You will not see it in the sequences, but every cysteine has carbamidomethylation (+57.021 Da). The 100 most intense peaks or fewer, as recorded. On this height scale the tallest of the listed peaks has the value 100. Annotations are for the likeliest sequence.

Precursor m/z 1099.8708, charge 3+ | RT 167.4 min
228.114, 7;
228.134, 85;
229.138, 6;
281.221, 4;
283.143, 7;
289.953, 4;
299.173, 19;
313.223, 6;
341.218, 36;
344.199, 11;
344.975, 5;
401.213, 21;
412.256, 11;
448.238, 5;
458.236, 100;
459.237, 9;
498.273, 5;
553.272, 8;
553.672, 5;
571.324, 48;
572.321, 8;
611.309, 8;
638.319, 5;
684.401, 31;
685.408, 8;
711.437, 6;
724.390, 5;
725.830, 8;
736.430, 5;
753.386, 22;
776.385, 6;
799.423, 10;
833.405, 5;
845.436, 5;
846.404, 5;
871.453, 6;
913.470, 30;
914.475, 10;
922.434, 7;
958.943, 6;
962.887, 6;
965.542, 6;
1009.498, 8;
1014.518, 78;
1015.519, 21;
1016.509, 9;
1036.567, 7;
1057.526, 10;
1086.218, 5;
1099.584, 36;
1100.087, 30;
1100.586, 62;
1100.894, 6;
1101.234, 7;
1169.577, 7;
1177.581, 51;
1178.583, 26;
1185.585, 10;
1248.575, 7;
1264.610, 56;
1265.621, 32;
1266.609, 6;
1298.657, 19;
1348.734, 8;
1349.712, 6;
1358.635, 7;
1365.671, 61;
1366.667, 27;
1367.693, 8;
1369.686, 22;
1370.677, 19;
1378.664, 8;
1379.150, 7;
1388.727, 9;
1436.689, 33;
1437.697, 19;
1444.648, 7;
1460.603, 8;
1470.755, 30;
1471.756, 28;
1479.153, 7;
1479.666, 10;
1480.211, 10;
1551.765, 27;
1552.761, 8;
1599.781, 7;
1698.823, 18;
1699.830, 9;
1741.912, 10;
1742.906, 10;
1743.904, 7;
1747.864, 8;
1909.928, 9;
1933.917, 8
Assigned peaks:
401.21: y(3)
458.24: y(4)
571.32: y(5)
684.40: y(6)
799.42: y(7)
913.47: y(8)
1014.52: y(9)
1177.58: y(10)
1264.61: y(11)
1365.67: y(12)
1436.69: y(13)
1599.78: y(14)
1909.93: y(16)
228.13: b(2)
341.22: b(3)
412.26: b(4)
638.32: b(11)^2
1388.73: b(12)
1551.77: b(13)
776.39: b(13)^2
1698.82: b(14)
448.24: y(8)-H2O^2
922.43: b(15)-H2O^2
313.22: a(3)
299.17: int NIA
229.14: b(2) iso1
459.24: y(4) iso1
685.41: y(6) iso1
914.48: y(8) iso1
1015.52: y(9) iso1
1178.58: y(10) iso1
1265.62: y(11) iso1
1366.67: y(12) iso1
1437.70: y(13) iso1
1552.76: b(13) iso1
1699.83: b(14) iso1
Best hit: LNIAMSFFVDHLYFYATSYTNDILGPER
Probability correct: 99%
Other candidates: -
Modified residues: none | Formula: C154H221N35O44S | Theoretical neutral mass: 3296.5852 Da | Precursor error: +1.6 ppm | Share of listed intensity explained: 61% | Measured neutral mass: 3296.591 Da

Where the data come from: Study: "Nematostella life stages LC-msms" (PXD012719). The analysed material came from Nematostella vectensis. The sample was digested using trypsin. Measured on Q Exactive (HCD).